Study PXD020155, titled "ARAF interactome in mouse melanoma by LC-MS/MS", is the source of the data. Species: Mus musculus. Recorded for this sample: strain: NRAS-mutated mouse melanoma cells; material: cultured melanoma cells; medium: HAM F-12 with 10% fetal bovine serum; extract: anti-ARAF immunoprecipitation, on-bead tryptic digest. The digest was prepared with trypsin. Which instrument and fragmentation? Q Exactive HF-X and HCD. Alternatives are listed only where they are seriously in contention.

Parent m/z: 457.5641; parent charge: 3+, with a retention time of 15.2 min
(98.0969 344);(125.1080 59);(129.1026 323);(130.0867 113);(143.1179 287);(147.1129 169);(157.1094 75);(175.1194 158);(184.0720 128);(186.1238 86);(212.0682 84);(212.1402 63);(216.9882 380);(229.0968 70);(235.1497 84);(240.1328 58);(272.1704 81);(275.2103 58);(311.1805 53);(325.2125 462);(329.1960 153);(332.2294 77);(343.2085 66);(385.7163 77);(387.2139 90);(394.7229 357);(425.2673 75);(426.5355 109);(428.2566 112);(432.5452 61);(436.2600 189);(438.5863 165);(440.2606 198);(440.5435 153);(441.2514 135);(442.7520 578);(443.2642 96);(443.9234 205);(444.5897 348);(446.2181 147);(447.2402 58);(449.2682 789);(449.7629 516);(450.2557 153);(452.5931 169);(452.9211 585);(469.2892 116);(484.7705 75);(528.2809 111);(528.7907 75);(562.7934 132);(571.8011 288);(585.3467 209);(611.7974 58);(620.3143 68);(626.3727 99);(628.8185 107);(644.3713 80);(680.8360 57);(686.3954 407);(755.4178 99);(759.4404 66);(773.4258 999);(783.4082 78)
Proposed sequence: NNSSVERDHGKK
How sure: 90%
Other candidates: -
PTMs: none | Formula: C54H91N21O21 | Calculated monoisotopic mass: 1369.6698 Da | Mass error: +0.5 ppm | Explained intensity: 16% | Source protein: CDKN2A-interacting protein (Cdkn2aip, Q8BI72) | Residues: 143-154 | Measured neutral mass: 1369.670 Da
Fragment assignments:
m/z 147.1129: y1
m/z 275.2103: y2
m/z 332.2294: y3
m/z 469.2892: y4
m/z 235.1497: y4++
m/z 484.7705: y8++
m/z 528.2809: y9++
m/z 571.8011: y10++
m/z 628.8185: y11++
m/z 229.0968: b2
m/z 129.1026: y1-H2O
m/z 130.0867: y1-NH3
m/z 562.7934: y10-H2O++
m/z 620.3143: y11-NH3++
m/z 212.0682: b2-NH3